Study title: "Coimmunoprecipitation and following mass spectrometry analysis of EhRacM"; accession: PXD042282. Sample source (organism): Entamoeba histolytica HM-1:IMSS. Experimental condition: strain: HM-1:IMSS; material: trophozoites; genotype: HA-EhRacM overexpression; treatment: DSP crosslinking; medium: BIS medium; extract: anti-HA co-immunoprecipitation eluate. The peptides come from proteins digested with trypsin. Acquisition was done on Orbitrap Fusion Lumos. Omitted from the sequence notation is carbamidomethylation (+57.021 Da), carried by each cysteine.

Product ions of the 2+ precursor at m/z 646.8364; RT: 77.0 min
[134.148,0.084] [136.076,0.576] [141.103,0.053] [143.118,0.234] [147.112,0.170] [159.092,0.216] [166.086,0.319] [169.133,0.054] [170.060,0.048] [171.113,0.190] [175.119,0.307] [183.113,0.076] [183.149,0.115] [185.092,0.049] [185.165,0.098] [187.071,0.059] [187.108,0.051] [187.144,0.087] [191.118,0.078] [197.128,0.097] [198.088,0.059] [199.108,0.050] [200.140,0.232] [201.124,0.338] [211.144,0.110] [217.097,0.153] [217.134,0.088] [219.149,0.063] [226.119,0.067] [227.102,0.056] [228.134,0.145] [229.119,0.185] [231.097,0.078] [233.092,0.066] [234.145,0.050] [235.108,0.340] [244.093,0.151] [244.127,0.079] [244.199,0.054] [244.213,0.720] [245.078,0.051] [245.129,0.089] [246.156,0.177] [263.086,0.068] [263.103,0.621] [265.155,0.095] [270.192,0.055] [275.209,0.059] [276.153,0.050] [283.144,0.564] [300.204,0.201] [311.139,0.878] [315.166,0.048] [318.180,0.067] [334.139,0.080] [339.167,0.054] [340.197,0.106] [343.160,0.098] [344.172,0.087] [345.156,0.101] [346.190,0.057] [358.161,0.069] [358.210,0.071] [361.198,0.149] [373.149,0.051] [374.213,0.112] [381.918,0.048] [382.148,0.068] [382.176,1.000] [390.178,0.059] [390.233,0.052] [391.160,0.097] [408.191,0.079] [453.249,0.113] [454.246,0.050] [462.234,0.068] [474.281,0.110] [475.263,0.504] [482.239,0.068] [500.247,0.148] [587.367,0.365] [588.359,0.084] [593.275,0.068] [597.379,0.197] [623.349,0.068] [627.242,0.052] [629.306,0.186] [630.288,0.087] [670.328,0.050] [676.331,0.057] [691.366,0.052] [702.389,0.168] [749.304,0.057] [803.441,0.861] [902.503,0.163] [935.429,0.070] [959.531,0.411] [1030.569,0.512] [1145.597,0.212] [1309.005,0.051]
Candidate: FDAGVTDLIWR
Confidence: very high
Lower-ranked matches: n/a
Modified residues: none; Theoretical neutral mass: 1291.6561 Da; Precursor error: +1.7 ppm; Share of listed intensity explained: 31%; Bonds covered: 10 of 10; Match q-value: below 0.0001; Taxon: Entamoeba histolytica; Measured neutral mass: 1291.658 Da; Residues whose order the peaks leave open: none
Matched peaks: 159.092 -> imm(W), 175.119 -> y1, 228.134 -> AGV internal, 235.108 -> a2, 244.093 -> DAG internal, 263.103 -> b2, 334.139 -> b3, 343.160 -> DAGV internal, 344.172 -> y2-NH3, 361.198 -> y2, 373.149 -> b4-H2O, 391.160 -> b4, 474.281 -> y3, 587.367 -> y4, 702.389 -> y5, 803.441 -> y6, 902.503 -> y7, 959.531 -> y8, 1030.569 -> y9, 1145.597 -> y10